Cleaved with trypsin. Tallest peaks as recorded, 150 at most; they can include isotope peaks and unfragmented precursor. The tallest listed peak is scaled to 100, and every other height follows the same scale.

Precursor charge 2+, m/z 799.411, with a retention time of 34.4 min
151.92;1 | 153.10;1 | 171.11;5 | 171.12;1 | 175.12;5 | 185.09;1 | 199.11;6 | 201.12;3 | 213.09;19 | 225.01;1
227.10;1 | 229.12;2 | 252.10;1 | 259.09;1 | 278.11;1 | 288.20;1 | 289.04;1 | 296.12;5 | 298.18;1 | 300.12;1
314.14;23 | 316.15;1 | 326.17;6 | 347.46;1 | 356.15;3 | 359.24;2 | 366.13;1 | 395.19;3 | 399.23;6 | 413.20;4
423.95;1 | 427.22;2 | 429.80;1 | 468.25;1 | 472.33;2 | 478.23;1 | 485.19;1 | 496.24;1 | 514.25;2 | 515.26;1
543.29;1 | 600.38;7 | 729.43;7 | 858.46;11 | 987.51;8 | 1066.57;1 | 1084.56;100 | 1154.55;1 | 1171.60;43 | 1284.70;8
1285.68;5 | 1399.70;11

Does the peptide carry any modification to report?
The answer is no.

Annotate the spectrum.
y1 +R (175.12), y2 +L (288.20), y3 +A (359.24), y4 +L (472.33), y5 +Q (600.38), y6 +E (729.43), y7 +E (858.46), y8 +E (987.51), y9 +P (1084.56), y10 +S (1171.60), y12 +DL (1399.70), b2 +TP (199.11), b3 +D (314.14), b4 +L (427.22), b5 +S (514.25), b3-H2O (296.12), b5-H2O (496.24), a2 (171.11), a4 (399.23), internal SP (185.09), internal LS (201.12), internal PD (213.09), internal PE (227.10), internal DL (229.12), internal EE (259.09), internal LSP (298.18), internal DLS (316.15), internal PDL (326.17), internal PEE (356.15), internal PDLS (413.20), internal PEEE (485.19), b5 iso1 (515.26)

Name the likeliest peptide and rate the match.
TPDLSPEEEQLALR
P(correct): 0.99

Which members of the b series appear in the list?
b2, b3, b4 and b5.